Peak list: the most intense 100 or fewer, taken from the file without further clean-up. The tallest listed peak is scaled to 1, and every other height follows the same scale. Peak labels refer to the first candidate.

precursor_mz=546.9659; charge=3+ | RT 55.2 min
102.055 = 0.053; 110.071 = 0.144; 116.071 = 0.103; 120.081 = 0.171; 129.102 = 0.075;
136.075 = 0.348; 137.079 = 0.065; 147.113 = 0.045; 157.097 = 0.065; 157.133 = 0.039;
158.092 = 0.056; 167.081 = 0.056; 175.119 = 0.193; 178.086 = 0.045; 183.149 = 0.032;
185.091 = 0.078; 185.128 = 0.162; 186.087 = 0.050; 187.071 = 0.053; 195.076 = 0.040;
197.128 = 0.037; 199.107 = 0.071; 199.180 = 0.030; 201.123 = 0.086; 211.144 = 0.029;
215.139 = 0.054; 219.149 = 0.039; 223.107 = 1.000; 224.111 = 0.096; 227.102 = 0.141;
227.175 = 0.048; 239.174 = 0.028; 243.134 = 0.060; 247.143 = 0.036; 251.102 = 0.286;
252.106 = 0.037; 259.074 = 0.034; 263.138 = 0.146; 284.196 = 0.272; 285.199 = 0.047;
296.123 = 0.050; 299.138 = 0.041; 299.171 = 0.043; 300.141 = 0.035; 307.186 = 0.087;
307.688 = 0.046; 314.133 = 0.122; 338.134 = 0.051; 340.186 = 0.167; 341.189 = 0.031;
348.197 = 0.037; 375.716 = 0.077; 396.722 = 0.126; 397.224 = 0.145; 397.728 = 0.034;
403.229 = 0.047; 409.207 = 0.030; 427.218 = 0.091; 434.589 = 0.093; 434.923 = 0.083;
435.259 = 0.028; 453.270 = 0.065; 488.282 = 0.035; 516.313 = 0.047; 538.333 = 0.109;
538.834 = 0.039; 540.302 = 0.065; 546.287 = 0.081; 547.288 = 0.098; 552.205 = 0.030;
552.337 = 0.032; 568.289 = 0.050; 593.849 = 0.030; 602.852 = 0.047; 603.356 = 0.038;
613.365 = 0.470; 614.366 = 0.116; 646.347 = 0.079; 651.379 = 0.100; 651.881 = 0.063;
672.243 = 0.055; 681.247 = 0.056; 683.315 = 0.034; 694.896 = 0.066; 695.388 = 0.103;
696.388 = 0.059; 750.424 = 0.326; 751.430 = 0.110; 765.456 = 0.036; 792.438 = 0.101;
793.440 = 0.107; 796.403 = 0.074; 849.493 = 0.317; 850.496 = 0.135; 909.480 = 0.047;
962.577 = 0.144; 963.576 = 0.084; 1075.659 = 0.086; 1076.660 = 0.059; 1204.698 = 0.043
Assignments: y1 (175.119) | y3 (403.229) | y4 (516.313) | y5 (613.365) | y5 2+ (307.186) | y6 (750.424) | y6 2+ (375.716) | y7 (849.493) | y8 (962.577) | y9 (1075.659) | y9 2+ (538.333) | y10 (1204.698) | y10 2+ (602.852) | y11 2+ (651.379) | y11 3+ (434.589) | y12 2+ (694.896) | b2 (251.102) | b3 (338.134) | y1-NH3 (158.092) | y10-H2O 2+ (593.849) | a2 (223.107) | int SP-CO (157.097) | int SP-H2O (167.081) | int PL-CO (183.149) | int SP (185.091) | int PE-CO (199.107) | int LI-CO (199.180) | int PL (211.144) | int EL-CO (215.139) | int PE (227.102) | int LI (227.175) | int EL (243.134) | int SPE-H2O (296.123) | int SPE (314.133) | int PEL (340.186) | int SPEL (427.218) | int PELI (453.270) | int PELIV (552.337) | imm E (102.055) | imm H (110.071) | imm Y (136.075) | imm Y M+1 (137.079) | a2 M+1 (224.111) | b2 M+1 (252.106) | y5 2+ M+1 (307.688) | int PEL M+1 (341.189) | y11 3+ M+1 (434.923) | y11 3+ M+2 (435.259) | y9 2+ M+1 (538.834) | y10 2+ M+1 (603.356) | y5 M+1 (614.366) | y11 2+ M+1 (651.881) | y6 M+1 (751.430) | y7 M+1 (850.496) | y8 M+1 (963.576) | y9 M+1 (1076.660)
Proposed peptide: SYSPELIVHPLLDR - firm
Molecular formula: C75H119N19O22
Error: -1.1 ppm
From protein: ATP-dependent (S)-NAD(P)H-hydrate dehydratase (LOC116304332, A0A6P8ISN3)
Stretches of unproven order: S1-Y2, L12-D13

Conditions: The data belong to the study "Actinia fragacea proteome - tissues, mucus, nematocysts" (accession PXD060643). Species: Actinia fragacea. Conditions of this sample: extract: SDT buffer protein extract, trypsin digest. Proteolysis: trypsin. The experiment used Q Exactive HF as its mass spectrometer.